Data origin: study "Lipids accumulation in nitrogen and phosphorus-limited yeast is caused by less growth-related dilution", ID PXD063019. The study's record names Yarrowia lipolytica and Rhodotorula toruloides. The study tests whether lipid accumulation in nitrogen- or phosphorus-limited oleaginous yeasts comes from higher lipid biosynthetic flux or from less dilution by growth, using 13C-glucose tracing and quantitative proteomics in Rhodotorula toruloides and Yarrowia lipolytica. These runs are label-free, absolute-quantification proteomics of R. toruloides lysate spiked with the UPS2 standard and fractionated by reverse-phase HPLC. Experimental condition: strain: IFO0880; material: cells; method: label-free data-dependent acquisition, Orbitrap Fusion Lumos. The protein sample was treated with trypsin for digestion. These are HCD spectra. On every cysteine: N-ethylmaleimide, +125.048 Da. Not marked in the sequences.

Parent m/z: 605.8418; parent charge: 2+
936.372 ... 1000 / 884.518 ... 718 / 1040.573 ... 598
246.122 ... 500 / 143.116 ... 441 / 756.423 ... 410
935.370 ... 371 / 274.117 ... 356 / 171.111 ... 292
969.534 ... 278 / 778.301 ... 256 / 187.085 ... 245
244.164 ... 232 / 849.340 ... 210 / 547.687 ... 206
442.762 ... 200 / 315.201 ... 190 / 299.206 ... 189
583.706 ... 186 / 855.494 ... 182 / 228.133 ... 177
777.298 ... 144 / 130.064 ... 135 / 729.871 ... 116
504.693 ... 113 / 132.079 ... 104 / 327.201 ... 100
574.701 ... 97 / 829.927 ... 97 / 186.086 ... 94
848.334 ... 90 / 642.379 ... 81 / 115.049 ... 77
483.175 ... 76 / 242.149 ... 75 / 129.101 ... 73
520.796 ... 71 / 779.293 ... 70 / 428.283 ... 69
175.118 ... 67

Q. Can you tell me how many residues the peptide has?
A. 12 residues in total.

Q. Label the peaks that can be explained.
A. 129.101 y(1)-H2O | 143.116 a(2) | 171.111 b(2) | 242.149 b(3) | 244.164 y(2) | 315.201 y(3) | 428.283 y(4) | 520.796 y(10) 2+ | 642.379 y(6) | 756.423 y(7) | 855.494 y(8) | 969.534 y(9) | 1040.573 y(10)

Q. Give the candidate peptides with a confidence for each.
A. AVANVNDVIAPK
Assignment confidence: 99%